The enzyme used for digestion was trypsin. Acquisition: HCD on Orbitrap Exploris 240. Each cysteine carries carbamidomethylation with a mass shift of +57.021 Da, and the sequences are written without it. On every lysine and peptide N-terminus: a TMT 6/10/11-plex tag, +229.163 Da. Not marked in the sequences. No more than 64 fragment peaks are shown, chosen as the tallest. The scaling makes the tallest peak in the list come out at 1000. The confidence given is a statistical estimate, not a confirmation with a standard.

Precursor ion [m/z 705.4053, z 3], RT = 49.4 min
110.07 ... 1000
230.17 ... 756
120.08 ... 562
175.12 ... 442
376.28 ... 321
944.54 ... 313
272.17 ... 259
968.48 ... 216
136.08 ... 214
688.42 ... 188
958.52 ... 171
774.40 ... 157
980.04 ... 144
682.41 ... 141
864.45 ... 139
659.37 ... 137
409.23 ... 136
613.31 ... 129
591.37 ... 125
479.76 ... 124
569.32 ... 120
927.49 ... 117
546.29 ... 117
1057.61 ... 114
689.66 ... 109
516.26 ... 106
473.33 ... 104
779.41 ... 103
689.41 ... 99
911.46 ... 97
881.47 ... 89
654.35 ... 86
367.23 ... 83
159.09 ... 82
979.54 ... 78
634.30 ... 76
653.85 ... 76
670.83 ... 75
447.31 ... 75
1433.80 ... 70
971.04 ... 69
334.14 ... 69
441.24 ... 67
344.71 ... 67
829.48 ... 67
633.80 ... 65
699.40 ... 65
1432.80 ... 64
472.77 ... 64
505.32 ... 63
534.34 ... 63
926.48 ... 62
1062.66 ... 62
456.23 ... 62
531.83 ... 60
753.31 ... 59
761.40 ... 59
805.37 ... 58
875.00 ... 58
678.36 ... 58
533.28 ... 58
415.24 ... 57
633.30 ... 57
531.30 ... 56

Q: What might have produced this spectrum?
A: HTTIFEVLPEKADR
Est. probability: 0.99

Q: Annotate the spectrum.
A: 175.12 [y1], 944.54 [y6], 472.77 [y6++], 1057.61 [y7], 1432.80 [y10], 367.23 [b1], 569.32 [b3], 682.41 [b4], 829.48 [b5], 415.24 [b5++], 958.52 [b6], 479.76 [b6++], 699.40 [precursor-H2O+++], 110.07 [imm. H], 120.08 [imm. F], 230.17 [cleaved tag], 1433.80 [y10 isotope]

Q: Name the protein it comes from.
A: Serotransferrin (Tf, Q921I1), residues 226 to 239 (not unique: other genes encoding it, 1).

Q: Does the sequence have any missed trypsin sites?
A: Missed after K11; count 1.

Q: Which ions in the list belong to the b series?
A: b1, b3, b4, b5 and b6.